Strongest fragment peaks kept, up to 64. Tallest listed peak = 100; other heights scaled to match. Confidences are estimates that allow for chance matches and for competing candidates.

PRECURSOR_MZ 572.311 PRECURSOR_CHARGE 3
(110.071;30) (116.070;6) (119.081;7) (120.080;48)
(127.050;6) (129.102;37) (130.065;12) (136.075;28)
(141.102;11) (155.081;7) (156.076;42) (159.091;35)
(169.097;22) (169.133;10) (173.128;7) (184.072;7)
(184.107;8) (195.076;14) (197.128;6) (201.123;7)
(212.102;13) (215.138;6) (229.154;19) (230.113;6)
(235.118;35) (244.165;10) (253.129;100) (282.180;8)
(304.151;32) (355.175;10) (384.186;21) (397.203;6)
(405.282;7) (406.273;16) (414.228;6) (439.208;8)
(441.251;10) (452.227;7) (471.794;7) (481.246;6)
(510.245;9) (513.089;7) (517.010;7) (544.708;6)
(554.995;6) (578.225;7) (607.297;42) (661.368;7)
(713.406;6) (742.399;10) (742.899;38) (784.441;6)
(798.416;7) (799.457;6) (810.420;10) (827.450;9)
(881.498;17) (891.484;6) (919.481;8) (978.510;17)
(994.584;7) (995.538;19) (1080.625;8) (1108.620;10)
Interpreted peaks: 156.076 y1; 253.129 y2; 439.208 y3; 510.245 y4; 607.297 y5; 304.151 y5^2; 212.102 b2; 827.450 b8; 414.228 b8^2; 995.538 b10; 1108.620 b11; 235.118 y2-18; 195.076 b2-17; 810.420 b8-17; 978.510 b10-17; 184.107 a2; 799.457 a8; 1080.625 a11; 141.102 internal-AP-28; 155.081 internal-PG; 169.097 internal-AP; 282.180 internal-LAP; 355.175 internal-PAW; 452.227 internal-PAWP; 110.071 imm(H); 120.080 imm(F); 159.091 imm(W)
Peptide call: NPGAFRLAPALPAWPH
Estimated confidence: 99%
Mods: none | Molecular formula: C82H119N23O18 | Calculated monoisotopic mass: 1713.9103 Da | Backbone bonds with an ion: 8 of 15 | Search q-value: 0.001 | Measured neutral mass: 1713.911 Da | Order not fixed by the main ion series: N1-P2, G3-A8, P9-A10

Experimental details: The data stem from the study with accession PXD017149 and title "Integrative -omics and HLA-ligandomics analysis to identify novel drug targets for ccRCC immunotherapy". Sampled organism(s): Homo sapiens. Experimental condition: material: tumor tissue; clinical group: clear cell renal cell carcinoma; extract: HLA class II peptides (Tü39 and L243 immunoprecipitation). Protease treatment was omitted before the peptides were measured. Instrument and fragmentation method: LTQ Orbitrap, HCD.